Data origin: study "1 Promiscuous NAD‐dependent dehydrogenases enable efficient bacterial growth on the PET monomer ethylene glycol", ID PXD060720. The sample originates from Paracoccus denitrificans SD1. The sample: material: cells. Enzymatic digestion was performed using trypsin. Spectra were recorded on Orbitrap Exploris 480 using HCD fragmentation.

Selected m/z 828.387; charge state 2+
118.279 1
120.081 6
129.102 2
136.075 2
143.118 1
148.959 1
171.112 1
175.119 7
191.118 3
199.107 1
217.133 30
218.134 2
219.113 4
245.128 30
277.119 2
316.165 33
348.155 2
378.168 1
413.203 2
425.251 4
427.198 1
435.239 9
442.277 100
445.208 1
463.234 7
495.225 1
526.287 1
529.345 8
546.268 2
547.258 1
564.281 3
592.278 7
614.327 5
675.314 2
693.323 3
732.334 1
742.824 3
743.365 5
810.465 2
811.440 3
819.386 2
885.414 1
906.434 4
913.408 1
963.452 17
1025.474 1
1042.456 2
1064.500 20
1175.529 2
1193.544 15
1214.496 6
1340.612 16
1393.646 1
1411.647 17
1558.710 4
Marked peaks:
175.12	y1
442.28	y4
614.33	y6
743.37	y7
906.43	y8
963.45	y9
1064.50	y10
1193.54	y11
1340.61	y12
1411.65	y13
1558.71	y14
245.13	b2
316.17	b3
463.23	b4
592.28	b5
693.32	b6
913.41	b8
1042.46	b9
1214.50	b11
425.25	y4-NH3
445.21	y8-NH3++
1175.53	y11-H2O
1393.65	y13-H2O
675.31	b6-H2O
732.33	b7-H2O
217.13	a2
435.24	a4
564.28	a5
885.41	a8
819.39	precursor-H2O++
143.12	int(GI-CO)
171.11	int(GI)
191.12	int(FA-CO)
219.11	int(FA)
277.12	int(FE)
348.16	int(AFE)
378.17	int(FET)
495.23	int(FAFE)
120.08	imm F
136.08	imm Y
Peptide candidates:
- PFAFETGYEGDPGIR (confidence 99%)
Modified residues: none; Elemental formula: C76H106N18O24; Monoisotopic mass: 1654.7627 Da; Cleavages seen: 11 of 14; Species: Paracoccus denitrificans; Order taken from the database: G10-D11, P12-I14